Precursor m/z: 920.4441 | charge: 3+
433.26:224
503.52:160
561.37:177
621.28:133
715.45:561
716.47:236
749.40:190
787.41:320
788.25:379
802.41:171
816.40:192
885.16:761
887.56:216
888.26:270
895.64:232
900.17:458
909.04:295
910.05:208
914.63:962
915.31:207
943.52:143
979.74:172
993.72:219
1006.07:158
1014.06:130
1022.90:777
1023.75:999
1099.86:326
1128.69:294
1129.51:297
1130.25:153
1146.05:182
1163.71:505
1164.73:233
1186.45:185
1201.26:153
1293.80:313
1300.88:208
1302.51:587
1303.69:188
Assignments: 787.41 is y11++ | 895.64 is y13++ +TD | 979.74 is y15++ +PA | 1022.90 is y16++ +S | 1129.51 is y18++ +PD | 1201.26 is y20++ +GS | 715.45 is b5+ | 802.41 is b6+ +S | 1186.45 is b10+ | 885.16 is b15++ | 1163.71 is y19-H2O++ | 621.28 is y14+++ or y8++ | 914.63 is p-H2O+++ | 716.47 is b5+ isotope
Proposed peptide: [TMT6plex]-EGSPDSPATDVFSYSEEAEK[TMT6plex]R 90%
Modified residues: a TMT 6/10/11-plex tag on the N-terminus and a TMT 6/10/11-plex tag on K20; Molecular formula: C113[13C]8H185N27[15N]2O44; Calculated mass: 2758.3339 Da; Precursor mass error: -8.5 ppm; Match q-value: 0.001; Source protein: Proteasome 26S subunit, non-ATPase 12 (PSMD12, A0A671ULZ7); Location: 351-371; Precursor neutral mass: 2758.310 Da; Residues whose order the peaks leave open: G2-S3, P4-D5, P7-A8, T9-D10, V11-S15, E16-R21

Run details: The material is from Sparus aurata. The protease used was trypsin. Note that fragmentation was by CID. Fragments were measured at unit resolution, so match them within 0.5 m/z.